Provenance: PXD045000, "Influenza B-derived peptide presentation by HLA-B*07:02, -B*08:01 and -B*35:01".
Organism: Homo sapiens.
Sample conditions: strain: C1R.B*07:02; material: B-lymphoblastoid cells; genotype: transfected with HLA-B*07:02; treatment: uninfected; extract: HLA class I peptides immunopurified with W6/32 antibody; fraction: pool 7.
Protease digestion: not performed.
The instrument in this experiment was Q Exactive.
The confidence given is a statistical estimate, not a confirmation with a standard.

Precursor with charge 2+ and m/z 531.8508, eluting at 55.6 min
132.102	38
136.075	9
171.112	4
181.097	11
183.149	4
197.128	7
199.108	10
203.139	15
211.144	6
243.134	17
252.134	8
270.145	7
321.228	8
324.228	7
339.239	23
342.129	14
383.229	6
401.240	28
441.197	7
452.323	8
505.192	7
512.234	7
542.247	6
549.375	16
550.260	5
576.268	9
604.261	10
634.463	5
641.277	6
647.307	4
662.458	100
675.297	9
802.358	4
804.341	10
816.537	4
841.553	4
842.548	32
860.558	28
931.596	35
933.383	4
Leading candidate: KPIPIIPTAL [confident, 99%]
Chemical formula: C52H91N11O12
Monoisotopic mass: 1061.6849 Da
Precursor mass error: +2.0 ppm
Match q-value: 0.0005
Species: Homo sapiens
Observed mass: 1061.687 Da
Residues whose order the peaks leave open: K1-I3, P4-I5, P7-T8
What each peak is: 132.102 = y1+, 203.139 = y2+, 401.240 = y4+, 339.239 = b3+, 549.375 = b5+, 662.458 = b6+, 860.558 = b8+, 931.596 = b9+, 383.229 = y4-H2O+, 321.228 = b3-H2O+, 842.548 = b8-H2O+, 634.463 = a6+, 171.112 = int PT-CO, 181.097 = int PT-H2O, 183.149 = int PI-CO, 199.108 = int PT, 211.144 = int PI, 252.134 = int PTA-H2O, 270.145 = int PTA, 324.228 = int IPI